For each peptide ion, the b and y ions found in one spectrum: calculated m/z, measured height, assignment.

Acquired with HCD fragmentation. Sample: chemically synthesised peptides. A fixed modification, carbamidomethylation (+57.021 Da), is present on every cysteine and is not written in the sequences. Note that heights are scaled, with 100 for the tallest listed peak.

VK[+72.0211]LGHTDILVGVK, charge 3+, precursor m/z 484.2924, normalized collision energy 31
147.113;100 [y1]
152.105;1 [y3 2+]
201.639;5 [y4 2+]
246.181;13 [y2]
300.192;49 [b2]
303.203;41 [y3]
304.182;27 [b5 2+]
314.723;1 [y6 2+]
354.706;3 [b6 2+]
402.271;30 [y4]
412.219;31 [b7 2+]
413.276;9 [b3]
422.761;2 [y8 2+]
468.761;14 [b8 2+]
470.297;4 [b4]
491.290;41 [y9 2+]
515.355;22 [y5]
519.801;30 [y10 2+]
525.303;6 [b9 2+]
576.343;73 [y11 2+]
603.348;1 [b11 2+]
607.356;3 [b5]
628.439;16 [y6]
676.401;79 [y12 2+]
708.404;6 [b6]
823.431;11 [b7]
844.514;35 [y8]
936.515;15 [b8]
981.573;2 [y9]
1038.594;20 [y10]
1049.599;10 [b9]
1148.667;1 [b10]
1205.689;4 [b11]

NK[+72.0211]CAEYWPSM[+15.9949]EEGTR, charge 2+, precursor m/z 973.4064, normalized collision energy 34
175.119;27 [y1]
315.166;100 [b2]
333.188;23 [y3]
462.231;14 [y4]
604.756;8 [b9 2+]
922.393;68 [y8]
1108.473;17 [y9]
1271.536;10 [y10]

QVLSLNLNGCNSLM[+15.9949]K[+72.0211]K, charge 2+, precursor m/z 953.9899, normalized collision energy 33
147.113;18 [y1]
228.134;31 [b2]
341.218;7 [b3]
347.229;100 [y2]
428.250;19 [b4]
541.334;3 [b5]
655.377;3 [b6]
783.884;10 [y13 2+]

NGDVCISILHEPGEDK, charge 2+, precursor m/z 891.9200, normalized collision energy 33
147.113;11 [y1]
172.072;48 [b2]
262.140;16 [y2]
287.099;66 [b3]
386.167;23 [b4]
448.204;6 [y4]
545.257;100 [y5]
546.198;7 [b5]
555.274;4 [b10 2+]
659.282;4 [b6]
674.299;15 [y6]
699.340;9 [y12 2+]
748.874;5 [y13 2+]
806.388;3 [y14 2+]
811.358;25 [y7]
924.442;26 [y8]
1037.526;15 [y9]
1124.558;44 [y10]
1237.642;17 [y11]
1397.673;21 [y12]
1496.741;4 [y13]

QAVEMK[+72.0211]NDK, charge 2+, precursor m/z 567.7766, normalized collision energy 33
147.113;19 [y1]
200.103;24 [b2]
262.140;19 [y2]
288.653;2 [y4 2+]
299.171;12 [b3]
354.173;4 [y5 2+]
376.183;41 [y3]
418.695;1 [y6 2+]
468.229;4 [y7 2+]
576.299;52 [y4]
707.339;86 [y5]
836.382;100 [y6]
935.450;72 [y7]
988.440;3 [b8]
1006.487;16 [y8]

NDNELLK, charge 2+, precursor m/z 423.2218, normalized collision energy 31
147.113;100 [y1]
230.077;13 [b2]
260.197;31 [y2]
344.120;2 [b3]
373.281;10 [y3]
473.163;3 [b4]
502.324;12 [y4]
586.247;1 [b5]
616.366;16 [y5]
699.331;1 [b6]
731.393;19 [y6]

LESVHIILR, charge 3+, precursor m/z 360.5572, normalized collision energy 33
175.119;82 [y1]
243.134;5 [b2]
288.203;18 [y2]
326.219;65 [y5 2+]
375.753;5 [y6 2+]
401.287;73 [y3]
419.269;4 [y7 2+]
514.371;100 [y4]
651.430;50 [y5]
750.498;7 [y6]
837.531;5 [y7]

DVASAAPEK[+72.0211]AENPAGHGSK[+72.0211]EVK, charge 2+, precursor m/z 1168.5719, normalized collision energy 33
215.103;51 [b2]
286.140;34 [b3]
515.246;26 [b6]
719.393;22 [y6]
741.341;23 [b8]
798.405;19 [y14 2+]
856.452;24 [y7]
911.453;43 [y16 2+]
913.474;28 [y8]
946.971;25 [y17 2+]
1061.524;17 [y20 2+]
1081.564;100 [y10]
1195.607;21 [y11]
1324.649;29 [y12]
1395.686;39 [y13]
1821.898;54 [y16]

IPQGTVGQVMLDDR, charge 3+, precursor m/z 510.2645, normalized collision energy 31
175.119;90 [y1]
211.144;19 [b2]
259.632;2 [y4 2+]
290.146;82 [y2]
325.152;17 [y5 2+]
339.203;1 [b3]
374.687;5 [y6 2+]
405.173;43 [y3]
497.272;15 [b5]
518.257;79 [y4]
596.340;23 [b6]
649.297;100 [y5]
653.362;18 [b7]
708.351;4 [y13 2+]
748.366;25 [y6]
781.420;58 [b8]
880.489;23 [b9]
933.446;3 [y8]

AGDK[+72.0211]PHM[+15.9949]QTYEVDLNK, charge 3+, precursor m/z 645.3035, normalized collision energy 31
129.066;46 [b2]
147.113;100 [y1]
244.093;22 [b3]
261.156;62 [y2]
339.664;5 [b6 2+]
359.193;1 [y6 2+]
374.240;23 [y3]
413.182;3 [b7 2+]
444.209;14 [b4]
477.211;9 [b8 2+]
489.267;39 [y4]
491.248;3 [y8 2+]
527.735;14 [b9 2+]
588.335;28 [y5]
609.266;5 [b10 2+]
628.795;4 [y10 2+]
678.321;13 [b6]
697.324;17 [y11 2+]
717.378;34 [y6]
745.851;63 [y12 2+]
780.835;10 [b13 2+]
825.356;7 [b7]
837.377;12 [b14 2+]
845.909;9 [y13 2+]
880.441;34 [y7]
903.422;12 [y14 2+]
931.933;13 [y15 2+]
953.415;8 [b8]
981.489;11 [y8]
1109.547;4 [y9]
1217.526;4 [b10]
1256.583;8 [y10]
1346.568;2 [b11]
1393.642;4 [y11]
1490.694;3 [y12]

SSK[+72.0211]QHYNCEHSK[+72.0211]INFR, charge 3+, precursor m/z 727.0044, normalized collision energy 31
175.071;5 [b2]
175.119;100 [y1]
322.187;4 [y2]
375.187;9 [b3]
436.230;17 [y3]
459.209;4 [b7 2+]
487.264;18 [y7 2+]
503.246;7 [b4]
549.314;20 [y4]
551.786;3 [y8 2+]
631.801;1 [y9 2+]
640.305;12 [b5]
672.275;2 [b10 2+]
749.430;11 [y5]
803.368;16 [b6]
836.462;45 [y6]
917.411;2 [b7]
973.521;16 [y7]
1102.564;5 [y8]

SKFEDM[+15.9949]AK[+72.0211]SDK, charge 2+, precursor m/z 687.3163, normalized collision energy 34
147.113;19 [y1]
216.134;85 [b2]
262.140;11 [y2]
349.172;32 [y3]
363.203;30 [b3]
492.245;10 [b4]
549.288;22 [y4]
579.753;4 [y9 2+]
607.272;12 [b5]
620.325;19 [y5]
643.800;11 [y10 2+]
767.360;23 [y6]
882.387;35 [y7]
1011.430;53 [y8]
1025.461;5 [b8]
1158.498;100 [y9]
1227.520;5 [b10]